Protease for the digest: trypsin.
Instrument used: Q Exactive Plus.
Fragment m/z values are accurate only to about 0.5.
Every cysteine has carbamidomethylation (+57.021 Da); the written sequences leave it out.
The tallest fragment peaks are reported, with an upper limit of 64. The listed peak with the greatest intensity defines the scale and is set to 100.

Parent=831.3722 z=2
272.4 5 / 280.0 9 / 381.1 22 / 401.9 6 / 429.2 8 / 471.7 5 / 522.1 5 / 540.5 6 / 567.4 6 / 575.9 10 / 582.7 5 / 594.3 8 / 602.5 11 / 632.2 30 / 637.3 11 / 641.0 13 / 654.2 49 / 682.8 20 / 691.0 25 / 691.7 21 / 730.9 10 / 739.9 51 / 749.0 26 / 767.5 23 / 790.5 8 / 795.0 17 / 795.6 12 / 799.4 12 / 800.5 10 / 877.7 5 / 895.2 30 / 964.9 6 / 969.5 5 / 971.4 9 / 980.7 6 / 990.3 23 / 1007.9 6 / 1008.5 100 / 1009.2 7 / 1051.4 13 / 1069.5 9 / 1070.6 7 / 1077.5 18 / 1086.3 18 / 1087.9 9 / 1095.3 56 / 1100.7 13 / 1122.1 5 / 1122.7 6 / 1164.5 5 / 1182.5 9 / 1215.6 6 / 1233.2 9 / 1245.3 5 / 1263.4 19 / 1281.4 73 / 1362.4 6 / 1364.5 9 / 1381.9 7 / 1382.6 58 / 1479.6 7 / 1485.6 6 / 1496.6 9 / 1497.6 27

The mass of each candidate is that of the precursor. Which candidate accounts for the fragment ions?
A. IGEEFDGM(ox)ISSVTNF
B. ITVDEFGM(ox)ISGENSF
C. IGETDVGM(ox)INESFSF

Candidate A. The b and y ions that match come to 19 for A, 3 for B and 3 for C.

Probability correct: 99%
Ions assigned:
| m/z | ion |
|---|---|
| 280.0 | y2 |
| 381.1 | y3 |
| 429.2 | b4 |
| 567.4 | y5 |
| 637.3 | y6-NH3 |
| 654.2 | y6 |
| 691.0 | b6 |
| 767.5 | y7 |
| 895.2 | b8 |
| 971.4 | y9 |
| 990.3 | b9-H2O |
| 1008.5 | b9 |
| 1069.5 | y10-NH3 |
| 1070.6 | y10-NH3 13C |
| 1077.5 | b10-H2O |
| 1086.3 | y10 |
| 1095.3 | b10 |
| 1164.5 | b11-H2O |
| 1182.5 | b11 |
| 1215.6 | y11-H2O |
| 1233.2 | y11 |
| 1263.4 | b12-H2O |
| 1281.4 | b12 |
| 1362.4 | y12 |
| 1364.5 | b13-H2O |
| 1382.6 | b13 |
| 1479.6 | b14-NH3 |
| 1496.6 | b14 |